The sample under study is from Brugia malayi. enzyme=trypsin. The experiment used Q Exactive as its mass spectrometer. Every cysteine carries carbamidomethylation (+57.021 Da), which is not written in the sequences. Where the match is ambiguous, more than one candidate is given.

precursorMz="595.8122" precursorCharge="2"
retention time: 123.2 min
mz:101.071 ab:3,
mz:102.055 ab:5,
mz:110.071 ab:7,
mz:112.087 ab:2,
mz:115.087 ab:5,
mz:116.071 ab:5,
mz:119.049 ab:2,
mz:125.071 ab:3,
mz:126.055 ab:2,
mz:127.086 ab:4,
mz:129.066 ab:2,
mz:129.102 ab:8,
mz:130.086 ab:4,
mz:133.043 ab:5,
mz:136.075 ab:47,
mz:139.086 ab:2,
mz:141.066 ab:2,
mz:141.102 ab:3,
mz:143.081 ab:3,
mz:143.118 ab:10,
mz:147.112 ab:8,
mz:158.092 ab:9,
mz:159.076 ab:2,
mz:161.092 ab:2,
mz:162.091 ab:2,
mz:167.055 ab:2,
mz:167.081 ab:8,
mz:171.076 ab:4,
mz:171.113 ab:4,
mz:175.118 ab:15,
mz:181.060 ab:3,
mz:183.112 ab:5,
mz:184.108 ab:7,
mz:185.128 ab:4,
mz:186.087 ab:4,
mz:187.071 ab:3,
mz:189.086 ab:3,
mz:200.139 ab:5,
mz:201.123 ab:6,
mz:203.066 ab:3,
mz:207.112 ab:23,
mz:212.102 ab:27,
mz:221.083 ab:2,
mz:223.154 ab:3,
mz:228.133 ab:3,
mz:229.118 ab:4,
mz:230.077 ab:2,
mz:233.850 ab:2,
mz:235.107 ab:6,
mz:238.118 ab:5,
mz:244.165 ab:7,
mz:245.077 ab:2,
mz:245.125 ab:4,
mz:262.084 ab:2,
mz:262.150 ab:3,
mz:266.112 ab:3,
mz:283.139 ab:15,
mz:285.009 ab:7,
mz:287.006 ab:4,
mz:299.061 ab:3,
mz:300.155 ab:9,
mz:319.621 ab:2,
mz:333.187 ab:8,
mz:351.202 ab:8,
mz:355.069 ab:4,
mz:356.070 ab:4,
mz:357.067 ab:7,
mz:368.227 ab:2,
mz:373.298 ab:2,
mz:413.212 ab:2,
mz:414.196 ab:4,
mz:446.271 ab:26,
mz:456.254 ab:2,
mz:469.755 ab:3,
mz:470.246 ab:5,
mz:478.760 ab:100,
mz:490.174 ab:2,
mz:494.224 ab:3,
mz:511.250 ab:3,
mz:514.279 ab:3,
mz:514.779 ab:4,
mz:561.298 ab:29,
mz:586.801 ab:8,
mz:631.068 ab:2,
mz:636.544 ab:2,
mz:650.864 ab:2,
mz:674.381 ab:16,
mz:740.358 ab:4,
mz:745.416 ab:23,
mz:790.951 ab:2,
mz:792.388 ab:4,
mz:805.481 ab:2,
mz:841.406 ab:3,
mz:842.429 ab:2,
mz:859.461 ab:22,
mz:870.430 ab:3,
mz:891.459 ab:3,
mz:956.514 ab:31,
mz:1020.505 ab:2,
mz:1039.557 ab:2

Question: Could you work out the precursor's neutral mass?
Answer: 1189.610 Da, the result of (m/z minus 1.00728) times 2.

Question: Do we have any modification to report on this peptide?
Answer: No reportable modification.

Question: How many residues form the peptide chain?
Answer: Its length is 11 residues.

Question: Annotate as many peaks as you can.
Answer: 175.118 = y(1), 262.150 = y(2), 333.187 = y(3), 446.271 = y(4), 561.298 = y(5), 674.381 = y(6), 745.416 = y(7), 859.461 = y(8), 956.514 = y(9), 478.760 = y(9)^2, 514.279 = y(10)^2, 235.107 = b(2), 158.092 = y(1)-NH3, 245.125 = y(2)-NH3, 842.429 = y(8)-NH3, 469.755 = y(9)-H2O^2, 470.246 = y(9)-NH3^2, 841.406 = b(8)-NH3, 207.112 = a(2), 586.801 = precursor-H2O^2, 141.066 = internal AS-H2O, 159.076 = internal AS, 184.108 = internal PN-CO, 185.128 = internal AL, 186.087 = internal NA, 201.123 = internal LD-CO, 212.102 = internal PN, 229.118 = internal LD, 283.139 = internal APN, 300.155 = internal ALD, 414.196 = internal NALD, 511.250 = internal PNALD, 112.087 = imm R-NH3, 136.075 = imm Y, 514.779 = y(10)^2 isotope

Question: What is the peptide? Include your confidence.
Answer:
#1 YAPNALDLASR - high, 99%

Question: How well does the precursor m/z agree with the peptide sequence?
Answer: Taking 595.8118 as the calculated m/z, the error equals +0.6 ppm.